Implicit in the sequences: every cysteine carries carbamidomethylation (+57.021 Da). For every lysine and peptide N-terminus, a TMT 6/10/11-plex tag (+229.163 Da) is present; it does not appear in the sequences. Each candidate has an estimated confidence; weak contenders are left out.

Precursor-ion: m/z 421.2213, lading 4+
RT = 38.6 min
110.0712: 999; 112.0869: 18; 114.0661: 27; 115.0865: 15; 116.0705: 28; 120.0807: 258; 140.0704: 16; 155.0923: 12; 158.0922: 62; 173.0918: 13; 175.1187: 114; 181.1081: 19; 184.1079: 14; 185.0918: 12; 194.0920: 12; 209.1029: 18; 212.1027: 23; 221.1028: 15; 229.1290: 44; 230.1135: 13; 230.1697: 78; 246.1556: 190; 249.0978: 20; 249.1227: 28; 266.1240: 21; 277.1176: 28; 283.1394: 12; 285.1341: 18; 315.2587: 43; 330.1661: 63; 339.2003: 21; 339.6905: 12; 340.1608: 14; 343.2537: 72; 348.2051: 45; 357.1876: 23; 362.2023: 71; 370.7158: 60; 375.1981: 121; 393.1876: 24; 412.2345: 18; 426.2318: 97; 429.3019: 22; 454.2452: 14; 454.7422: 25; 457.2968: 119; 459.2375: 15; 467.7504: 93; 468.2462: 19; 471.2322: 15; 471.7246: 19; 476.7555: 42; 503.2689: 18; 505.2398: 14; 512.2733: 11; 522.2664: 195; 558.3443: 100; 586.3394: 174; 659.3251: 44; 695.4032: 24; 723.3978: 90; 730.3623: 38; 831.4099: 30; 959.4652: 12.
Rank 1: INEHQTAHFEAR 99%
Theoretical neutral mass: 1680.8535 Da
Precursor mass error: +1.5 ppm
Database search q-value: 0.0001
Stretches of unproven order: none
Assigned peaks: {"175.1187": "y1", "246.1556": "y2", "375.1981": "y3", "522.2664": "y4", "659.3251": "y5", "330.1661": "y5++", "730.3623": "y6", "831.4099": "y7", "959.4652": "y8", "343.2537": "b1", "457.2968": "b2", "586.3394": "b3", "723.3978": "b4", "362.2023": "b4++", "426.2318": "b5++", "476.7555": "b6++", "512.2733": "b7++", "158.0922": "y1-NH3", "229.1290": "y2-NH3", "357.1876": "y3-H2O", "505.2398": "y4-NH3", "471.2322": "y8-H2O++", "471.7246": "y8-NH3++", "467.7504": "b6-H2O++", "468.2462": "b6-NH3++", "503.2689": "b7-H2O++", "315.2587": "a1", "429.3019": "a2", "558.3443": "a3", "695.4032": "a4", "173.0918": "int(TA)", "181.1081": "int(AH-CO)", "209.1029": "int(AH)", "212.1027": "int(QT-H2O)", "230.1135": "int(QT)", "249.1227": "int(FE-CO)", "266.1240": "int(HQ)", "277.1176": "int(FE)", "285.1341": "int(HF)", "110.0712": "H immonium", "112.0869": "R-NH3 immonium", "120.0807": "F immonium", "230.1697": "tag ion"}

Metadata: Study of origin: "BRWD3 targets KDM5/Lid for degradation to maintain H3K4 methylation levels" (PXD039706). The sample material stems from Drosophila melanogaster. The digest was prepared with trypsin. MS instrument: Orbitrap Fusion | fragmentation: HCD.